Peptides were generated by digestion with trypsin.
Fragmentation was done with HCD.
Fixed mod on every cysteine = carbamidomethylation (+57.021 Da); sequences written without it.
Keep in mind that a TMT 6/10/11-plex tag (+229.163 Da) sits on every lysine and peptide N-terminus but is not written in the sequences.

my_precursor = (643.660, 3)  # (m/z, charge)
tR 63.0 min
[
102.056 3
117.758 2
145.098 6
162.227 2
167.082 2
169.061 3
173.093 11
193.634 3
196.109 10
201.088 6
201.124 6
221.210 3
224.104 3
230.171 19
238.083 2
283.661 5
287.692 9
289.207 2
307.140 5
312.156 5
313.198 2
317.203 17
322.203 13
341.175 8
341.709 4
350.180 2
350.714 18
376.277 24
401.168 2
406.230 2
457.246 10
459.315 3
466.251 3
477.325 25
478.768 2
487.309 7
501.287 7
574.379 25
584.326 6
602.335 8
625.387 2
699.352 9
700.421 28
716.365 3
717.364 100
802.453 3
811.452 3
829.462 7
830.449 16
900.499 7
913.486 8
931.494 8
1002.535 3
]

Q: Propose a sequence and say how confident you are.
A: SPSTDITAEGS(+79.97)PTK, 99%

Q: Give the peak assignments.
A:
- E immonium, 102.056
- TA-CO internal, 145.098
- TA internal, 173.093
- AE internal, 201.088
- cleaved tag, 230.171
- y3(2+), 287.692
- a1, 289.207
- b1, 317.203
- y4-H3PO4(2+), 322.203
- y5-H3PO4(2+), 350.714
- y1, 376.277
- PSTD internal, 401.168
- y2-H2O, 459.315
- y2, 477.325
- b3, 501.287
- y3, 574.379
- b4-H2O, 584.326
- b4, 602.335
- b5-H2O, 699.352
- y5-H3PO4, 700.421
- b5, 717.364
- a6, 802.453
- y6-H3PO4, 829.462
- b6, 830.449
- y7-H3PO4, 900.499
- b7-H2O, 913.486
- b7, 931.494
- b8, 1002.535

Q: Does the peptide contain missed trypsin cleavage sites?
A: It has none.